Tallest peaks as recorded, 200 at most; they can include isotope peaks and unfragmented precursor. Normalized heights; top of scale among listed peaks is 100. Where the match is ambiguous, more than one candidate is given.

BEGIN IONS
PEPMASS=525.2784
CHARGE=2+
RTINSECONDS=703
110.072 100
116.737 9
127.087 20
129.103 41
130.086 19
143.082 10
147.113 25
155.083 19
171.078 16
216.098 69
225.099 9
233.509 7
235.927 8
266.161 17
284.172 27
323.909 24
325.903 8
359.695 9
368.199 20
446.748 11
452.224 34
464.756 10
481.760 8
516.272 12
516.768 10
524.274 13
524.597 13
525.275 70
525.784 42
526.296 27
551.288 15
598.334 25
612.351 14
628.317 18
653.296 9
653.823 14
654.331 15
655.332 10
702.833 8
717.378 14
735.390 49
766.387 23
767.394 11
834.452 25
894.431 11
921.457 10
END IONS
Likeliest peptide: KHLNSHEGK
Probability: 0.75
Marked peaks:
147.113: y1 +K
921.457: y8
266.161: b2 +KH
717.378: b6
452.224: b8++ +EG
129.103: y1-H2O
130.086: y1-NH3
653.296: y6-H2O
766.387: y7-H2O
516.272: p-H2O++
525.275: p++
110.072: immonium H
767.394: y7-H2O isotope

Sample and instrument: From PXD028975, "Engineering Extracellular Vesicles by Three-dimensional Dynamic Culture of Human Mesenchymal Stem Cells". Sampled organism(s): Homo sapiens. Sample details: strain: primary bone marrow mesenchymal stem cells; material: extracellular vesicles from conditioned medium; treatment: 3D dynamic aggregate culture; medium: alpha-MEM with 10% EV-depleted fetal bovine serum; extract: PEG precipitation, S-trap digest, high pH reversed-phase fractionation. Protease: trypsin. Data were collected on Q Exactive HF.